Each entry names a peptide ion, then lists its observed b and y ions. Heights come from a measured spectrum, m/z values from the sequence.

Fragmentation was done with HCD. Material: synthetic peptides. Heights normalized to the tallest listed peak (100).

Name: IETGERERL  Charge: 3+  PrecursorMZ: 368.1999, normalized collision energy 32
```
132.102   5.4 y1
243.134   5.7 b2
287.177   11.1 y4^2
288.203   9.7 y2
380.209   9.5 y6^2
401.203   3.0 b4
408.198   2.4 b7^2
417.246   7.0 y3
430.733   70.4 y7^2
486.249   34.2 b8^2
495.254   100.0 y8^2
686.347   4.0 b6
```

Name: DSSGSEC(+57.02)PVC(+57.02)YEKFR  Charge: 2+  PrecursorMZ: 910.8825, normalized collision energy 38
```
175.119   15.0 y1
203.066   8.1 b2
322.187   10.5 y2
347.120   4.1 b4
434.152   4.5 b5
450.282   20.7 y3
501.247   1.4 y7^2
549.774   7.7 y8^2
563.194   2.9 b6
579.325   10.4 y4
629.789   5.6 y9^2
694.310   0.7 y10^2
723.225   1.1 b7
742.388   17.4 y5
766.337   0.5 y12^2
902.419   40.1 y6
1001.487   12.8 y7
1098.540   100.0 y8
1258.571   27.4 y9
1387.613   9.3 y10
1474.645   5.3 y11
1531.667   4.5 y12
1618.699   1.4 y13
```

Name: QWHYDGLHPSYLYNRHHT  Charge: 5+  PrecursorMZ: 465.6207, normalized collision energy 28
```
120.066   20.5 y1
226.606   4.5 b3^2
257.124   31.7 y2
394.183   4.9 y3
414.199   30.4 y6^2
429.879   58.4 y10^3
452.204   6.4 b3
470.741   21.0 y7^2
475.565   11.7 y11^3
532.267   17.3 y13^3
552.273   44.4 y8^2
570.610   18.1 y14^3
592.271   6.7 b14^3
595.789   45.3 y9^2
615.267   4.5 b4
624.964   8.1 y15^3
644.304   100.0 b15^3
644.315   100.0 y10^2
664.327   14.4 y5
670.650   5.4 y16^3
712.845   5.9 y11^2
827.391   18.2 y6
900.400   6.7 b7
```

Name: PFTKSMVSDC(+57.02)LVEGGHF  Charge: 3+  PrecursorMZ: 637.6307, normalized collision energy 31
```
166.086   47.3 y1
245.128   22.3 b2
303.145   25.2 y2
323.153   7.2 y6^2
360.167   8.3 y3
417.188   69.0 y4
497.239   19.3 b9^2
546.231   100.0 y5
577.254   19.5 b10^2
610.274   8.0 y11^2
645.299   98.3 y6
692.344   17.9 b6
758.383   50.3 y7
791.412   33.7 b7
907.416   10.7 y16^2
918.414   19.8 y8
993.471   15.5 b9
1033.441   9.7 y9
1120.473   24.4 y10
1153.502   27.0 b10
```

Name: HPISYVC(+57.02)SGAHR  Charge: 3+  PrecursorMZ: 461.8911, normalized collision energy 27
```
156.593   3.0 y2^2
175.119   13.3 y1
192.111   1.3 y3^2
220.622   6.7 y4^2
235.119   18.0 b2
264.138   14.7 y5^2
299.653   1.0 b5^2
312.178   8.9 y2
344.153   30.1 y6^2
348.203   3.6 b3
349.187   4.9 b6^2
383.215   10.4 y3
393.687   5.6 y7^2
429.202   2.2 b7^2
435.235   13.5 b4
440.236   50.4 y4
518.735   9.1 y9^2
527.268   100.0 y5
575.277   6.3 y10^2
598.298   72.0 b5
605.277   11.2 b11^2
623.803   28.9 y11^2
687.299   93.8 y6
697.367   47.8 b6
786.368   9.9 y7
857.397   6.0 b7
949.431   2.8 y8
1001.451   0.9 b9
1036.463   10.8 y9
1072.488   1.2 b10
1149.547   1.3 y10
```

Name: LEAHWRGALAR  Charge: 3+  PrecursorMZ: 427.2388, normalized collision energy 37
```
175.119   66.9 y1
226.119   2.7 b4^2
243.134   19.1 b2
246.156   6.2 y2
322.204   7.1 y6^2
359.240   5.9 y3
415.243   59.5 y7^2
430.277   4.5 y4
461.238   2.5 b8^2
483.773   34.6 y8^2
487.299   43.1 y5
519.291   100.0 y9^2
583.812   87.5 y10^2
921.469   4.0 b8
```